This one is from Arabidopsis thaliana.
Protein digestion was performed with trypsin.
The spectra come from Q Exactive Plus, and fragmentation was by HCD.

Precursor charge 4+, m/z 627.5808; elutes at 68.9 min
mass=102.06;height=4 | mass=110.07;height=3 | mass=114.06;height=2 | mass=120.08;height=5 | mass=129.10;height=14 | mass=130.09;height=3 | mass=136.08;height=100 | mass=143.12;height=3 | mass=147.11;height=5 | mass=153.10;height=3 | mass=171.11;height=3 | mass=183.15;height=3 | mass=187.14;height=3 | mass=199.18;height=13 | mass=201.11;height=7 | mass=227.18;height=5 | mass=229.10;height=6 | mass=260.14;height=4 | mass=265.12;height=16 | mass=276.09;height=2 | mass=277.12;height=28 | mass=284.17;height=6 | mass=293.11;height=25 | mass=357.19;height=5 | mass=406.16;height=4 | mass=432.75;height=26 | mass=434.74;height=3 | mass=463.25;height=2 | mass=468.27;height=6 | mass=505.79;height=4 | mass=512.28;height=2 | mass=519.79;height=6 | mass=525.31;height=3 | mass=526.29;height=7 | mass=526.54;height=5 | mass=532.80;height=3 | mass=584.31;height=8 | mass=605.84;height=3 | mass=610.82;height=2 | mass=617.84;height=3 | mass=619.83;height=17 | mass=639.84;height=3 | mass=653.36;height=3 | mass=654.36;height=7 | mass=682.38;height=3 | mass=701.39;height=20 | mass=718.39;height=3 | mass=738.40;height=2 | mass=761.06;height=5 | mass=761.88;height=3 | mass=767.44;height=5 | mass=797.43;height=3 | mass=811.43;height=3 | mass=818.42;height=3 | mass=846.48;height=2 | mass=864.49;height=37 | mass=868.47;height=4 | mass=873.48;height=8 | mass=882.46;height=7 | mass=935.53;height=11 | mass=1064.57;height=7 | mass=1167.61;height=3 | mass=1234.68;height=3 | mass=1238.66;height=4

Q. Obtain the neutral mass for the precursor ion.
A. The value is 2506.294 Da, the product of (m/z − 1.00728) and 4.

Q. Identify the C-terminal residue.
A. Lysine, symbol K.

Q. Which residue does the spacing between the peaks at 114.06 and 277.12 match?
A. For a gap of 163.06, the match is tyrosine (Y), with residue mass 163.06.

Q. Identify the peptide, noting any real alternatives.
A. [Acetyl]-AYEPMKPTK[GG]AGLEAPLEQIHK
Reliability: strong
Runners-up: [Acetyl]-AYEPMK[GG]PTKAGLEAPLEQIHK, very weak
Too few site-determining ions to place the modification firmly.

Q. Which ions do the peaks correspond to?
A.
mz,ion
102.06,imm E
110.07,imm H
114.06,b1
129.10,y1-H2O
130.09,y1-NH3
136.08,imm Y
143.12,int GL-CO
147.11,y1
171.11,int GL
201.11,int PM-CO
229.10,int PM
260.14,int MK
265.12,int YE-CO
277.12,b2
284.17,y2
293.11,int YE
357.19,int PMK
406.16,b3
432.75,y7++
468.27,y8++
512.28,int PTK[GG]A
525.31,y4
526.29,y18++++
526.54,y18++++ iso1
617.84,y11++
653.36,y12++
654.36,y5
682.38,int PTK[GG]AGL
701.39,y18+++
718.39,int PLEQIH
767.44,y6
797.43,int PMKPTK[GG]
846.48,y7-H2O
864.49,y7
873.48,y15++
935.53,y8
1064.57,y9
1234.68,y11